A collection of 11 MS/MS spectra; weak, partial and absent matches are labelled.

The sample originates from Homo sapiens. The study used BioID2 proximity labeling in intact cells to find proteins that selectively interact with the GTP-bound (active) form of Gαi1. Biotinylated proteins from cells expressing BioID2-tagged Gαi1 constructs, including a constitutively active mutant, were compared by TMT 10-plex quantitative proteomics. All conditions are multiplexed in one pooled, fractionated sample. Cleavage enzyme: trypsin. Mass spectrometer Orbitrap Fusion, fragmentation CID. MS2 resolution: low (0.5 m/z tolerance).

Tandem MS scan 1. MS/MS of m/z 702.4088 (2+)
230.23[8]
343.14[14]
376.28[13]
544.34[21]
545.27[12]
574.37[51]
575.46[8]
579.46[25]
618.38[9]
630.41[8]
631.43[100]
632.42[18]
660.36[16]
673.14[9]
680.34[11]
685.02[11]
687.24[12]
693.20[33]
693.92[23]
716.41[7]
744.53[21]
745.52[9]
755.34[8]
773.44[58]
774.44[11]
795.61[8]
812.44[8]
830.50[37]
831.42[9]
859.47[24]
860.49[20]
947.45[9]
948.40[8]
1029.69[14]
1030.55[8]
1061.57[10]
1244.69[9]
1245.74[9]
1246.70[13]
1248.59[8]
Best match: FVQGLDIGPTK(tmt)
Match confidence: 99%
Mass error: +0.5 ppm | Observed mass: 1402.803 Da
Peak labels:
376.28  y1
574.37  y3
575.46  y3 13C
579.46  y9²⁺
631.43  y4
632.42  y4 13C
660.36  b6
693.20  p-H2O²⁺
744.53  y5
745.52  y5 13C
755.34  b7-H2O
773.44  b7
774.44  b7 13C
812.44  b8-H2O
830.50  b8
831.42  b8 13C
859.47  y6
1029.69  y8
1030.55  y8 13C

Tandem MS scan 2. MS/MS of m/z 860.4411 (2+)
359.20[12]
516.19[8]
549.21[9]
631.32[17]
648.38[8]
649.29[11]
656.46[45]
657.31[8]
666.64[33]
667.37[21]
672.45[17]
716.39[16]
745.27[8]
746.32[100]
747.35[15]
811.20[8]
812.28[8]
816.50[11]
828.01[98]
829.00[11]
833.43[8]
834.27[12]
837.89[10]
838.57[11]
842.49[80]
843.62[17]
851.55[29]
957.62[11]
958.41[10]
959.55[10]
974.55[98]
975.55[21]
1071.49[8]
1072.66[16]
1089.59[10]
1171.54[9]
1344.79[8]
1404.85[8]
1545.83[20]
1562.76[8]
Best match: (tmt)-EQGSN(deam)NVIVTSADR
Match confidence: 90%
Alternative assignments: (tmt)-EQGSNN(deam)VIVTSADR, 10%
These differ only in where the modification sits.
Mass error: +2.2 ppm | Observed mass: 1718.868 Da
Peak labels (top candidate):
359.20  b1
516.19  a3
549.21  y5
631.32  b4
648.38  y6
672.45  y13-H2O²⁺
746.32  b5
747.35  b5 13C
842.49  b6-H2O
843.62  b6-H2O 13C
851.55  p-H2O²⁺
957.62  y9-NH3
959.55  b7
974.55  y9
975.55  y9 13C
1071.49  y10-H2O
1072.66  b8
1089.59  y10
1171.54  b9
1344.79  y13-NH3
1545.83  b13

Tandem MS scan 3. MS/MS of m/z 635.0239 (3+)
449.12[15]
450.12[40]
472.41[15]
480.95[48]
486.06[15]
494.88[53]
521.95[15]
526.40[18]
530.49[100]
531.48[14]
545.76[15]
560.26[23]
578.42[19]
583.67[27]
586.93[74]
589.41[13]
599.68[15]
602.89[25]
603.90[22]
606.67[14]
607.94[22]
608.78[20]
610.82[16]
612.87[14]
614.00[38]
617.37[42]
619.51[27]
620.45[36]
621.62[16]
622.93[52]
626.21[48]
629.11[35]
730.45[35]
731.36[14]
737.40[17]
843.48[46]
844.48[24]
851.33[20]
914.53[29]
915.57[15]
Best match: (tmt)-LQHENHALLSNIQR as its M+1 isotope
Match confidence: 99%
Observed mass: 1902.050 Da (M+1 peak)
Peak labels:
494.88  b6²⁺
526.40  y9²⁺
530.49  b7²⁺ or y4
583.67  y10²⁺
586.93  b8²⁺
617.37  y5
730.45  y6
731.36  y6 13C
737.40  b4
843.48  y7
844.48  y7 13C
851.33  b5
914.53  y8
915.57  y8 13C

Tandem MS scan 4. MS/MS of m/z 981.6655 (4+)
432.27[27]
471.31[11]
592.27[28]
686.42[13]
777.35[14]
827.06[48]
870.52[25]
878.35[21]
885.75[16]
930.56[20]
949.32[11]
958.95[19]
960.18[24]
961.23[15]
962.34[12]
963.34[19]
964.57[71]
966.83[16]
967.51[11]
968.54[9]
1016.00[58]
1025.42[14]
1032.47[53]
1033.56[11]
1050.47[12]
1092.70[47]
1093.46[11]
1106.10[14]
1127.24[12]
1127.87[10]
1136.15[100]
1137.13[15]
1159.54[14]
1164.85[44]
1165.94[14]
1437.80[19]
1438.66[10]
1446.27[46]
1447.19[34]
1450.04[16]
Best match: (tmt)-LASGQGC(cam)EPC(cam)AC(cam)DPHNSLSPQC(cam)NQFTGQC(cam)PC(cam)R as its M+1 isotope
Match confidence: 70%
Alternative assignments: (tmt)-LASGQGC(cam)EPC(cam)AC(cam)DPHN(deam)SLSPQC(cam)NQFTGQC(cam)PC(cam)R, 5%; (tmt)-LASGQGC(cam)EPC(cam)AC(cam)DPHNSLSPQC(cam)N(deam)QFTGQC(cam)PC(cam)R, 5%
Observed mass: 3922.633 Da (M+1 peak)
Peak labels (top candidate):
432.27  y3
592.27  y4
686.42  b5
777.35  y6
827.06  y13²⁺
870.52  y14²⁺
878.35  y7
964.57  y24³⁺
1025.42  y8
1032.47  b8
1033.56  b8 13C
1092.70  b18²⁺
1127.24  b19-H2O²⁺
1136.15  b19²⁺
1446.27  y24²⁺
1450.04  b24²⁺

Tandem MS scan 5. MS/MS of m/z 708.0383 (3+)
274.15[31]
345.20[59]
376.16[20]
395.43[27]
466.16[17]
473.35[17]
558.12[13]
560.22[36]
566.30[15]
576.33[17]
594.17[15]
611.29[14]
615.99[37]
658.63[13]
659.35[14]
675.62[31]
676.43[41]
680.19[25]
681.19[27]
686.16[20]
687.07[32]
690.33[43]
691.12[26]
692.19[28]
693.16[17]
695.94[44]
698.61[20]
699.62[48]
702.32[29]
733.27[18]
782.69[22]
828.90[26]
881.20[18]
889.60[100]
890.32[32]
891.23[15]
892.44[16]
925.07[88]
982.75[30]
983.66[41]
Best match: (tmt)-N(deam)SK(tmt)PNMVEAPEQYR
Match confidence: 95%
Mass error: +0.0 ppm | Observed mass: 2121.093 Da
Peak labels:
345.20  b1
395.43  b3²⁺
466.16  y3
566.30  b6²⁺
615.99  b7²⁺
680.19  b8²⁺
692.19  y5
702.32  p-H2O³⁺
828.90  b11²⁺
889.60  y13²⁺
892.44  y7

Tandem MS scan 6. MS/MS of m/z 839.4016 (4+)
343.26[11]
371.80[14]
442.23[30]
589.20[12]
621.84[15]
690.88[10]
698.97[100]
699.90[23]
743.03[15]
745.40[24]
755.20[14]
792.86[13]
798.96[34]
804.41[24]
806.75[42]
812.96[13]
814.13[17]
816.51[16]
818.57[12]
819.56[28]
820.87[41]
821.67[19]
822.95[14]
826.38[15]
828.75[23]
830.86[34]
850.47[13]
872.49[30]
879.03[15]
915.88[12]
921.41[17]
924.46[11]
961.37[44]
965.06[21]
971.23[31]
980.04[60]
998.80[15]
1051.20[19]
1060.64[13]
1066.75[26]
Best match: no confident match
Observed mass: 3353.577 Da

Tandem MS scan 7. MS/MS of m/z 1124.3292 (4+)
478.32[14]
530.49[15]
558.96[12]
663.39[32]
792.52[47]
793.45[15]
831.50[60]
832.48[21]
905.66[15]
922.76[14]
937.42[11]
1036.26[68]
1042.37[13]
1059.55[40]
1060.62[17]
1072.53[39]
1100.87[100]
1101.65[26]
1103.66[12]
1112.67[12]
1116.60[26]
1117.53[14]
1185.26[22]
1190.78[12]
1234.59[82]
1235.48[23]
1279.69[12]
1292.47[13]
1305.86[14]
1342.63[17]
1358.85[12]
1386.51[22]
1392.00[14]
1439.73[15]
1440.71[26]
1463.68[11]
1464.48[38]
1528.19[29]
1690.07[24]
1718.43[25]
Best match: (tmt)-YGGQPVPN(deam)FPSK(tmt)LQVEPAVDTSGVQC(cam)YGPGIEGQGVFR
Match confidence: 55%
Alternative assignments: (tmt)-YGGQPVPNFPSK(tmt)LQVEPAVDTSGVQC(cam)YGPGIEGQGVFR as its M+1 isotope, 30%; (tmt)-YGGQ(deam)PVPNFPSK(tmt)LQVEPAVDTSGVQC(cam)YGPGIEGQGVFR, 5%
Observed mass: 4493.288 Da
Peak labels (top candidate):
478.32  y4
530.49  y10²⁺
558.96  y11²⁺
663.39  y6
792.52  y7
793.45  y7 13C
831.50  b6
832.48  b6 13C
905.66  y8
1059.55  y10
1060.62  y10 13C
1116.60  y11
1117.53  y11 13C
1185.26  b18²⁺
1190.78  b9
1234.59  b19²⁺
1279.69  y12
1292.47  b20²⁺
1342.63  b21²⁺
1386.51  b22²⁺
1439.73  y13
1464.48  b24²⁺
1528.19  b25²⁺
1690.07  b27²⁺
1718.43  b28²⁺

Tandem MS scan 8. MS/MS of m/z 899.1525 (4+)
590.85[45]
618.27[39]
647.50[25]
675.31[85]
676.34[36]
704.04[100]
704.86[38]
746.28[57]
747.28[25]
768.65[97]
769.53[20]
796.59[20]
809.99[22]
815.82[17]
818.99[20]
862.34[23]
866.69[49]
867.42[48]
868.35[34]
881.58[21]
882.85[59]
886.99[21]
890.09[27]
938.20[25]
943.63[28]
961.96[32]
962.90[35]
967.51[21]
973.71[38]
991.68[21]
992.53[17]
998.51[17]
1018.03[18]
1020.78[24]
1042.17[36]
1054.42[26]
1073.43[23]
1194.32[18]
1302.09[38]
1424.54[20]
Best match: (tmt)-RGSDASDFDLLETQSAC(cam)SDTSESSAAGGQGNSR as its M+1 isotope
Match confidence: 90%
Observed mass: 3592.581 Da (M+1 peak)
Peak labels:
590.85  b9²⁺
618.27  y6
647.50  b10²⁺
675.31  y7
676.34  y7 13C
704.04  b11²⁺
746.28  y8
747.28  y8 13C
768.65  b12²⁺
818.99  b13²⁺
862.34  y18-H2O²⁺
882.85  b14²⁺
961.96  b16²⁺
991.68  y11
992.53  y11 13C
1042.17  b17²⁺
1424.54  b25²⁺

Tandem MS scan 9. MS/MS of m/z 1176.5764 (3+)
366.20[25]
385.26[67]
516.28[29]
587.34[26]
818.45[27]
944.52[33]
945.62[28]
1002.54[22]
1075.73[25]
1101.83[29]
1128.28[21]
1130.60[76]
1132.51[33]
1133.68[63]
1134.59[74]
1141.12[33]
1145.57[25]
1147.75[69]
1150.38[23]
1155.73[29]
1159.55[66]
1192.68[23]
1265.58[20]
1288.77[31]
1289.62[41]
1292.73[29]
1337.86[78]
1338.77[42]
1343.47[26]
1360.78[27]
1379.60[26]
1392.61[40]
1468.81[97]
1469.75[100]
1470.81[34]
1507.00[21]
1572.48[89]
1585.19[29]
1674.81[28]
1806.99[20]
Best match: (tmt)-AVSEMALAMGFMPVDMGSLASAWEVEAMPLR as its M+1 isotope
Match confidence: 90%
Observed mass: 3526.707 Da (M+1 peak)
Peak labels:
385.26  y3
516.28  y4
587.34  y5
818.45  b6
944.52  y8
1002.54  b8
1075.73  b19-H2O²⁺
1130.60  y9
1133.68  b9
1288.77  y11
1289.62  y24-H2O²⁺
1337.86  b11
1338.77  b11 13C
1468.81  b12
1469.75  b12 13C

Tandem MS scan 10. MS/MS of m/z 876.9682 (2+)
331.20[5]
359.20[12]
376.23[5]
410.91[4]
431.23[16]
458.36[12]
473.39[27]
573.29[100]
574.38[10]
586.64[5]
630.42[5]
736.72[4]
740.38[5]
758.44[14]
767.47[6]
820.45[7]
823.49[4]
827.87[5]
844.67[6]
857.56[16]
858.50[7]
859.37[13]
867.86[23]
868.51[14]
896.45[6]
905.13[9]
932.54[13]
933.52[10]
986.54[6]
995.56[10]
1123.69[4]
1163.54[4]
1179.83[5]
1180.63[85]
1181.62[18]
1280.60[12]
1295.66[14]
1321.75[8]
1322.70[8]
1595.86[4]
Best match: (tmt)-EVN(deam)GHEVGNNPK(tmt)
Match confidence: 99%
Mass error: +0.6 ppm | Observed mass: 1751.922 Da
Peak labels:
331.20  a1
359.20  b1
376.23  y1
458.36  b2
473.39  y2
573.29  b3
574.38  b3 13C
630.42  b4
740.38  y5-H2O
758.44  y5
767.47  b5
857.56  y6
858.50  y6 13C
867.86  p-H2O²⁺
896.45  b6
986.54  y7
995.56  b7
1123.69  y8
1163.54  y9-NH3
1180.63  y9
1181.62  y9 13C
1280.60  b10
1295.66  y10

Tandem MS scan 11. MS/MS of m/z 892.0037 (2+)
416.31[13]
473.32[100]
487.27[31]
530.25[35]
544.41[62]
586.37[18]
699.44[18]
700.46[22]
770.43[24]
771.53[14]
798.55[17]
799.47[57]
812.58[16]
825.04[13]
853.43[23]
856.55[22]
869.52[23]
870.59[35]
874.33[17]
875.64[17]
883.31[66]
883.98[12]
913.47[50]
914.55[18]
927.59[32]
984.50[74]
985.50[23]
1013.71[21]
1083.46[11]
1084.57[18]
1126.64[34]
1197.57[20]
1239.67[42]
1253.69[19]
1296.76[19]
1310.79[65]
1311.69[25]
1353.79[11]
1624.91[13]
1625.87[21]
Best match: (tmt)-AE(cam)GPEVDVNLPK(tmt)
Match confidence: 60%
Alternative assignments: (tmt)-AEGPE(cam)VDVNLPK(tmt), 10%
These differ only in where the modification sits.
Observed mass: 1781.993 Da
Peak labels (top candidate):
473.32  y2
487.27  b2
544.41  b3
586.37  y3
700.46  y4
770.43  b5
771.53  b5 13C
799.47  y5
869.52  b6
883.31  p-H2O²⁺
883.98  p-NH3²⁺
914.55  y6
984.50  b7
985.50  b7 13C
1013.71  y7
1083.46  b8
1197.57  b9
1239.67  y9
1296.76  y10
1310.79  b10
1311.69  b10 13C